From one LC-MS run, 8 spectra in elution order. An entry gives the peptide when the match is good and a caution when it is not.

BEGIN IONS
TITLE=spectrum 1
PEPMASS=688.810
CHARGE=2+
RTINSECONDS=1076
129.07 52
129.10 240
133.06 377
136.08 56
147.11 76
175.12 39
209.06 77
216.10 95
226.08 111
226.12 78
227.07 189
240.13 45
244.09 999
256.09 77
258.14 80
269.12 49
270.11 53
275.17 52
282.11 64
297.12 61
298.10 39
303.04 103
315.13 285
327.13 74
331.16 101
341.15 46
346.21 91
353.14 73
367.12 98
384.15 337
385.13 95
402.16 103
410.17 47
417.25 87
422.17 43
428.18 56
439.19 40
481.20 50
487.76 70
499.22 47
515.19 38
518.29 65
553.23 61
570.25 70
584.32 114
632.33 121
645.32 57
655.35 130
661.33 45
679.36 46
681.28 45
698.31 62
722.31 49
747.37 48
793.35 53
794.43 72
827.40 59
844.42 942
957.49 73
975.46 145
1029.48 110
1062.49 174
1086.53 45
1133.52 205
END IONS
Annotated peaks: {"y1-H2O+": 129.10, "y1+": 147.11, "a2+": 216.10, "b2-H2O+": 226.08, "b2-NH3+": 227.07, "b2+": 244.09, "y2-NH3+": 258.14, "y2+": 275.17, "b3-H2O+": 297.12, "b3-NH3+": 298.10, "b3+": 315.13, "int(PDN)": 327.13, "y3+": 346.21, "b4-H2O+": 384.15, "b4-NH3+": 385.13, "b4+": 402.16, "y4+": 417.25, "int(PDNT)": 428.18, "int(PDNTA)": 499.22, "b5-H2O+": 515.19, "y5+": 518.29, "int(PDNTAA)": 570.25, "y6+": 632.33, "y7+": 747.37, "y8+": 844.42, "y9+": 975.46, "y10+": 1062.49, "y11+": 1133.52}
Matches:
1. DQASMPDNTAAQK | 99%

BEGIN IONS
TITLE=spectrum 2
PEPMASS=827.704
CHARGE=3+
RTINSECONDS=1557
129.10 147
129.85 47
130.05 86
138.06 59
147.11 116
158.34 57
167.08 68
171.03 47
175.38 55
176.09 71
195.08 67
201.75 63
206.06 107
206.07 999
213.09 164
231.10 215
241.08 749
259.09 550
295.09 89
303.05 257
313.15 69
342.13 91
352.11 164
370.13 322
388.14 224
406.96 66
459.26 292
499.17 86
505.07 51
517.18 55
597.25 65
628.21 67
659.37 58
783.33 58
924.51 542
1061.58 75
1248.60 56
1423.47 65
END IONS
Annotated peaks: {"y1-H2O+": 129.10, "y1+": 147.11, "a2+": 231.10, "b2-H2O+": 241.08, "b2+": 259.09, "int(PSQ)": 313.15, "b3-H2O+": 370.13, "b3+": 388.14, "y4+": 459.26, "b4-H2O+": 499.17, "b4+": 517.18, "b5-H2O+": 628.21, "y6+": 659.37, "y9+": 924.51, "y10+": 1061.58}
Matches:
1. EEEEEEEEATNTHPPASLPSQK | 90%

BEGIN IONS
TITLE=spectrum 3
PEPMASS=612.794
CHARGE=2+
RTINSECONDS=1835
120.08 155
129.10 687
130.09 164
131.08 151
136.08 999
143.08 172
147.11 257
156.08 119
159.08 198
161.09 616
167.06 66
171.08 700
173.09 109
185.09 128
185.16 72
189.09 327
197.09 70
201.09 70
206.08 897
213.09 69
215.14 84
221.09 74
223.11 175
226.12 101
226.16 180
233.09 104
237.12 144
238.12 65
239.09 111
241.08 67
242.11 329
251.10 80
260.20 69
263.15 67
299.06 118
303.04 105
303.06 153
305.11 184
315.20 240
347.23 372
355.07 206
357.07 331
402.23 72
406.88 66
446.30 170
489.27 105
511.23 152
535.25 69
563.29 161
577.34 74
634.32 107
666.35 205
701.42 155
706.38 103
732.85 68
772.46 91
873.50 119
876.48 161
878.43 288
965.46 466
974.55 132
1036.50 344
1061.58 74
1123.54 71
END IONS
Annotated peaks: {"y1-H2O+": 129.10, "y1-NH3+": 130.09, "y1+": 147.11, "a2+": 161.09, "b2-H2O+": 171.08, "b2+": 189.09, "b3-H2O+": 242.11, "y2+": 260.20, "y3+": 347.23, "y4+": 446.30, "y5+": 577.34, "y6+": 706.38, "y8+": 878.43, "y9+": 965.46, "y10+": 1036.50, "y11+": 1123.54}
Matches:
1. TSASGDEMVSLK | 99%

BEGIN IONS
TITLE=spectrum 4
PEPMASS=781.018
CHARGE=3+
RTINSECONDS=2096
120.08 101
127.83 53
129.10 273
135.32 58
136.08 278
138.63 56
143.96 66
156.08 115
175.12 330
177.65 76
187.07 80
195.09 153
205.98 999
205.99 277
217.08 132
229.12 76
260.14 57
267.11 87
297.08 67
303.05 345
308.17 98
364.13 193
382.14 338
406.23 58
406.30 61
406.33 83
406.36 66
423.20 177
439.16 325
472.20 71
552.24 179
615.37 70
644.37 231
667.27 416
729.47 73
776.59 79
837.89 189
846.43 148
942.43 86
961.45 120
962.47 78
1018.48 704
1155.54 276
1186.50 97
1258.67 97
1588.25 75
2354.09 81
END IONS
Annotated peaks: {"imm Y": 136.08, "y1+": 175.12, "int(HG)": 195.09, "a2+": 217.08, "int(ID)": 229.12, "int(EH)": 267.11, "int(HGI)": 308.17, "b3-H2O+": 364.13, "b3+": 382.14, "int(HGID)": 423.20, "b4+": 439.16, "b5+": 552.24, "y5+": 644.37, "b6+": 667.27, "y15++": 837.89, "y7+": 846.43, "y9+": 1018.48, "y10+": 1155.54, "b11+": 1186.50}
Matches:
1. DEHGIDPTGTYHGDSDLQLDR | 99%

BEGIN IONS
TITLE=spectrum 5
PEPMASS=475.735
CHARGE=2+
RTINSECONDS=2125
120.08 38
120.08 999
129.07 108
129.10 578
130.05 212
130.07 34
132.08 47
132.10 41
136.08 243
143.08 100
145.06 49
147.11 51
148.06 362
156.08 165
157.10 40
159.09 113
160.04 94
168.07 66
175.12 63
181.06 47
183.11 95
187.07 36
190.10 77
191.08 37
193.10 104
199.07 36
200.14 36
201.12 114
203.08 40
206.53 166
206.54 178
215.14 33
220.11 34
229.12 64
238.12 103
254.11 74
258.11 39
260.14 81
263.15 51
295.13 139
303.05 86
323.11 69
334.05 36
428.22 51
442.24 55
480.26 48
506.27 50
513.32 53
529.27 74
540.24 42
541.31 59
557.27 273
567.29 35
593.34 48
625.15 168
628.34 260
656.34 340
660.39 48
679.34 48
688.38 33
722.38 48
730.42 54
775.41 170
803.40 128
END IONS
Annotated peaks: {"imm F": 120.08, "y1-H2O+": 130.05, "a2+": 145.06, "y1+": 148.06, "b3-H2O+": 254.11, "y2+": 295.13, "b4+": 428.22, "int(GVRE)": 442.24, "a5+": 529.27, "b5-NH3+": 540.24, "b5+": 557.27, "a6+": 628.34, "b6+": 656.34, "y5+": 679.34, "a7+": 775.41, "b7+": 803.40}
Matches:
1. DGVREVFE | 98%

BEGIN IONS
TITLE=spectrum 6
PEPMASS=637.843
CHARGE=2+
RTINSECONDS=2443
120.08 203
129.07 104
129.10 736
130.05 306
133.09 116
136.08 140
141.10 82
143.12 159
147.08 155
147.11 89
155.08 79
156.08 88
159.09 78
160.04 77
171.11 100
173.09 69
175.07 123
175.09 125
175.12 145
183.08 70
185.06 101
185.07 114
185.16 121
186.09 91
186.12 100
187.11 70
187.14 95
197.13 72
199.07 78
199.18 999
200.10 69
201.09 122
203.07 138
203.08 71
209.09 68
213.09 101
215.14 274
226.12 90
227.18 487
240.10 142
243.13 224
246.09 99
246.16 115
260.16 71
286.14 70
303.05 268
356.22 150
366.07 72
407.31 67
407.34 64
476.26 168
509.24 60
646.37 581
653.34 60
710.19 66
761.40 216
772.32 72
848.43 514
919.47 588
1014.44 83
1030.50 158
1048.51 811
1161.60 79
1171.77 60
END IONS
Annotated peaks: {"int(GI-CO)": 143.12, "int(GI)": 171.11, "int(EA-CO)": 173.09, "int(SD-CO)": 175.07, "y1+": 175.12, "int(EA-H2O)": 183.08, "int(SD-H2O)": 185.06, "a2+": 199.18, "int(EA)": 201.09, "int(SD)": 203.07, "int(LE-CO)": 215.14, "b2+": 227.18, "int(LE)": 243.13, "y2+": 246.16, "int(DGI)": 286.14, "b3+": 356.22, "y4+": 476.26, "y6+": 646.37, "y7+": 761.40, "y8+": 848.43, "y9+": 919.47, "y10-H2O+": 1030.50, "y10+": 1048.51, "y11+": 1161.60}
Matches:
1. ILEASDGIMVAR | 99%

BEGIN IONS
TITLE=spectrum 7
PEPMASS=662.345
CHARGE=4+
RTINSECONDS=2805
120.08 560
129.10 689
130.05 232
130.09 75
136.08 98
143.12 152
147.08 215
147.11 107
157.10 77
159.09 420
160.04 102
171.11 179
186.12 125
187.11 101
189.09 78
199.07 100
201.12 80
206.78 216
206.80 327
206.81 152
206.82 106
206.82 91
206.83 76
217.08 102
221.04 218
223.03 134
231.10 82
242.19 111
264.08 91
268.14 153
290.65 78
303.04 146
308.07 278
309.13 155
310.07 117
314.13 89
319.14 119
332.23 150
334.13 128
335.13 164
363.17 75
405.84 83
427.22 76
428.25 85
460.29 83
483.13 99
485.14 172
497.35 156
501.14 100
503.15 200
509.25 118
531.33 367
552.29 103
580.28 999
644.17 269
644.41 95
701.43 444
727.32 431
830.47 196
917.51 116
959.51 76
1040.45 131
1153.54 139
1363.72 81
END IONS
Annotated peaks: {"imm F": 120.08, "y1-H2O+": 129.10, "y1-NH3+": 130.09, "y1+": 147.11, "b2-H2O+": 268.14, "b6-H2O++": 290.65, "int(PSE)": 314.13, "y3+": 332.23, "int(PSEI)": 427.22, "int(EIKG)": 428.25, "y4+": 460.29, "b5-H2O+": 509.25, "y5+": 531.33, "b6-H2O+": 580.28, "y6+": 644.41, "y7+": 701.43, "y8+": 830.47, "y9+": 917.51, "y18++": 959.51, "y13+": 1363.72}
Matches:
1. Q[Deamidated]RPSGAMPSEIKGLEFSEGLAQGKK | 80%
2. QRPSGAMPSEIKGLEFSEGLAQGKK via the M+1 peak | 10%

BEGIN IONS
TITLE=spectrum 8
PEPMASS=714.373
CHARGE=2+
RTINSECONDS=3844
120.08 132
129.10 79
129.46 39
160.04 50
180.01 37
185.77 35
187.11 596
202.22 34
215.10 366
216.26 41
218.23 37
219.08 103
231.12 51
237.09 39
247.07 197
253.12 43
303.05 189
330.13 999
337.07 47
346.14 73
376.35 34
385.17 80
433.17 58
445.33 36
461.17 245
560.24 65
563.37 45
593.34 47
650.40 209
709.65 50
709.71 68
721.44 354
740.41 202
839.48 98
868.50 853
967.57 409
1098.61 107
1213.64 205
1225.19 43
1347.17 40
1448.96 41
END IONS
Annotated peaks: {"imm F": 120.08, "y1-H2O+": 129.10, "a2+": 187.11, "b2+": 215.10, "int(DM-CO)": 219.08, "int(MV)": 231.12, "int(DM)": 247.07, "b3+": 330.13, "int(VDM)": 346.14, "a4+": 433.17, "b4+": 461.17, "b5+": 560.24, "y4+": 563.37, "y5+": 650.40, "y6+": 721.44, "y7+": 868.50, "y8+": 967.57, "y9+": 1098.61, "y10+": 1213.64}
Matches:
1. DVDMVFASFIRK | 99%

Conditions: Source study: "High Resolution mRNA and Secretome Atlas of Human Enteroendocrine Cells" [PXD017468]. The sample comes from Homo sapiens. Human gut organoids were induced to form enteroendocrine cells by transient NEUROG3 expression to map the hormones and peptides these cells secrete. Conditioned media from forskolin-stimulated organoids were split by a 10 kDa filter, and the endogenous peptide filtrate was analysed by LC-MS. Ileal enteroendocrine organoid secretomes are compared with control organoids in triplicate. The protease here was trypsin. The fragmentation method was HCD, and the measurements were made on Q Exactive HF.